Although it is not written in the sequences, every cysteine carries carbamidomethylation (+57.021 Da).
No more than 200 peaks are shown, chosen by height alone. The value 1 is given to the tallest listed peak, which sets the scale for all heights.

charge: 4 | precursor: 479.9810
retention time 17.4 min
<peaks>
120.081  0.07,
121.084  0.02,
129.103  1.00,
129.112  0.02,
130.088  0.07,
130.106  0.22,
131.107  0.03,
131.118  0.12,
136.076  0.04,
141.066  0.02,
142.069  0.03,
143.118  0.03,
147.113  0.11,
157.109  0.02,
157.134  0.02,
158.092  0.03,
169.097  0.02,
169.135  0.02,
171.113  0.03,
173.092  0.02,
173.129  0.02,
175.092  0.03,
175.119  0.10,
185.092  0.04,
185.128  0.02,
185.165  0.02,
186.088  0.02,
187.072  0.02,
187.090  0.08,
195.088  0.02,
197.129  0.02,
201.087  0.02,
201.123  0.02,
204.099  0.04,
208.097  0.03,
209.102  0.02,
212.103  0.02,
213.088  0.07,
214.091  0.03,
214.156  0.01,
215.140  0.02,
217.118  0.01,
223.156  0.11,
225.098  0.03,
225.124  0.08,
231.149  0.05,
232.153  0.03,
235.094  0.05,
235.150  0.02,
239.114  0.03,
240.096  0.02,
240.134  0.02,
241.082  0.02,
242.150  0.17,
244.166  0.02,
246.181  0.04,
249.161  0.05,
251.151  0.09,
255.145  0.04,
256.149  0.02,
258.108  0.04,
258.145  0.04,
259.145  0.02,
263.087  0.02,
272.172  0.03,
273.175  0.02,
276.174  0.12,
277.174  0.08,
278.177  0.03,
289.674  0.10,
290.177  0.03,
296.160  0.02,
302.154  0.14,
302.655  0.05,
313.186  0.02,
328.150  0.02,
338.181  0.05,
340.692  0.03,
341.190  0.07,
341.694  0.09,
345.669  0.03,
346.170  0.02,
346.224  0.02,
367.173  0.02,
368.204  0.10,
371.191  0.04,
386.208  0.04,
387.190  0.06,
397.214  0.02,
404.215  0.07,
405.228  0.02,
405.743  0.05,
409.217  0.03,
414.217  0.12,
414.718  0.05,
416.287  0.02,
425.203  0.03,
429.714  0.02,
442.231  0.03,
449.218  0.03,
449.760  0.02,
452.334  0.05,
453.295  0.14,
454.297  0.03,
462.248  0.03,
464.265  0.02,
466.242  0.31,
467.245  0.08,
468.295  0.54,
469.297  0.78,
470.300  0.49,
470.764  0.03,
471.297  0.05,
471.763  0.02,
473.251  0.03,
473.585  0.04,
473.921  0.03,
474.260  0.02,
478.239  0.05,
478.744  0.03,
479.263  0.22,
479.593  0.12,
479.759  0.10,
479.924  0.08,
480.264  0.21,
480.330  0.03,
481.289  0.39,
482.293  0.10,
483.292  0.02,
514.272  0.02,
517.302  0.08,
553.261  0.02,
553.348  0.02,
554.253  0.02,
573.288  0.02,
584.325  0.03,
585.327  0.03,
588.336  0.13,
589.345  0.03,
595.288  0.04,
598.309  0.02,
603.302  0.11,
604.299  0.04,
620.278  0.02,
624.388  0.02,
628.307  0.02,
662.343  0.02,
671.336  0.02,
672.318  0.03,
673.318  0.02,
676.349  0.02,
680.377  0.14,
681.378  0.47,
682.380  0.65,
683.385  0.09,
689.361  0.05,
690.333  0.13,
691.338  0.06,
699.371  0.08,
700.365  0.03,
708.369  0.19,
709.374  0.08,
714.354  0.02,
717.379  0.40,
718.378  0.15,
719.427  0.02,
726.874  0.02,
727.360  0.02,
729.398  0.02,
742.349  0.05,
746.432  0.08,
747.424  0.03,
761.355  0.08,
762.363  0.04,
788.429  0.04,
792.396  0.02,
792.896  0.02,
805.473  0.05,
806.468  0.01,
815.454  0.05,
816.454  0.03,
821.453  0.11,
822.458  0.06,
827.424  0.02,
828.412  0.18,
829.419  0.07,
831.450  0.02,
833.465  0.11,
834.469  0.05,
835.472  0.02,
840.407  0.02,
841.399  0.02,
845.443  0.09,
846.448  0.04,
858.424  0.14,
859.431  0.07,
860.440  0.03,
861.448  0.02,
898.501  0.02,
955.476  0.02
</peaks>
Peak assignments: 147.113: y1 +K, 246.181: y2 +V, 173.129: y3^2 +V, 416.287: y4 +A, 553.348: y5 +H, 277.174: y5^2, 624.388: y6 +A, 898.501: y8 +HH, 792.396: y13^2, 263.087: b2 +MM, 129.103: y1-H2O, 130.088: y1-NH3, 598.309: y10-NH3^2, 662.343: y11-H2O^2, 235.094: a2, 130.106: y1-H2O iso1, 792.896: y13^2 iso1
ID: MMANQEQWHHAHAVVK
Confidence: very weak

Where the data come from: Species of origin: Moorella thermoacetica ATCC 39073. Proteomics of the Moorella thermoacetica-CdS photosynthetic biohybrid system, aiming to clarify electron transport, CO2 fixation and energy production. The protein sample was treated with trypsin for digestion. Tandem mass spectra were obtained on Orbitrap Fusion Lumos by means of HCD fragmentation.